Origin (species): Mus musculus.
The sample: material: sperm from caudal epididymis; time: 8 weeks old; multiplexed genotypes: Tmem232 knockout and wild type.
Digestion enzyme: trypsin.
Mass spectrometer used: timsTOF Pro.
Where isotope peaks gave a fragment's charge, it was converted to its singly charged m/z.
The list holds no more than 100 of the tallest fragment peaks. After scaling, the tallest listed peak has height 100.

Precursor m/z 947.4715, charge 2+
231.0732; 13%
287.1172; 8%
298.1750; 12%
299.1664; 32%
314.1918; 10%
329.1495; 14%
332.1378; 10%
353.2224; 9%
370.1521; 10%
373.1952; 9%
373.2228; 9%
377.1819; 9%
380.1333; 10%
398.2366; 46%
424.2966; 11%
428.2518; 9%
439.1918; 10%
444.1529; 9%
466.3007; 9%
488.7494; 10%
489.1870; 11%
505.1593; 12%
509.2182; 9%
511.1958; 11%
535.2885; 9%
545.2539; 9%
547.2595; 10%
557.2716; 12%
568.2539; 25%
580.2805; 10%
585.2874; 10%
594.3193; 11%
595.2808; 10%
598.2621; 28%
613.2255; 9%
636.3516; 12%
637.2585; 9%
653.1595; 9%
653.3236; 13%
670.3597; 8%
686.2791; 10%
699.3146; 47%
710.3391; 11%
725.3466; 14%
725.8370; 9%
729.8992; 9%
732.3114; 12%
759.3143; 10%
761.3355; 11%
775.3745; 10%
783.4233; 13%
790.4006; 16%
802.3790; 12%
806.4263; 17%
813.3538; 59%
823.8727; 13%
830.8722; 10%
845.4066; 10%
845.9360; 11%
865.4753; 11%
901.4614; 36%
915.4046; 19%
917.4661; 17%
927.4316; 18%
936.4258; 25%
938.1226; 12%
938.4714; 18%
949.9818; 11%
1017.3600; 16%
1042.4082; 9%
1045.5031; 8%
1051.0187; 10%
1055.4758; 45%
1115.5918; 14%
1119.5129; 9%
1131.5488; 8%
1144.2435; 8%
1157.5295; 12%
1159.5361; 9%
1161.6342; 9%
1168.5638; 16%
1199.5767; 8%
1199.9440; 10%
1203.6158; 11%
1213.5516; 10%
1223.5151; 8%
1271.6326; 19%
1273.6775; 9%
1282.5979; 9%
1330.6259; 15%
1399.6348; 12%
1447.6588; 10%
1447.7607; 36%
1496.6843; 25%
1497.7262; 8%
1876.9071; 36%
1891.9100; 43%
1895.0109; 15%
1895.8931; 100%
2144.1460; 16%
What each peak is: {"598.2621": "y4", "699.3146": "y5", "813.3538": "y6", "1055.4758": "y8", "1168.5638": "y9", "1282.5979": "y10", "1496.6843": "y12", "299.1664": "b3", "398.2366": "b4", "845.9360": "y14-H2O++", "594.3193": "b6-H2O", "938.4714": "precursor-H2O++"}
Leading candidate: GQLVVDNLEINTYQC[Carbamidomethyl]K
Conf.: 0.99
PTMs: carbamidomethylation on C15 | Formula: C81H132N22O28S | Explained intensity: 23% | Backbone bonds with an ion: 8 of 15 | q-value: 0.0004 | Source protein: Glyceraldehyde-3-phosphate dehydrogenase, testis-specific (Gapdhs, Q64467) | Protein positions: 168-183 | Species: Mus musculus | Termini: one end was not made by the enzyme | Order not fixed by the main ion series: G1-L3, V5-D6, E9-I10, Y13-K16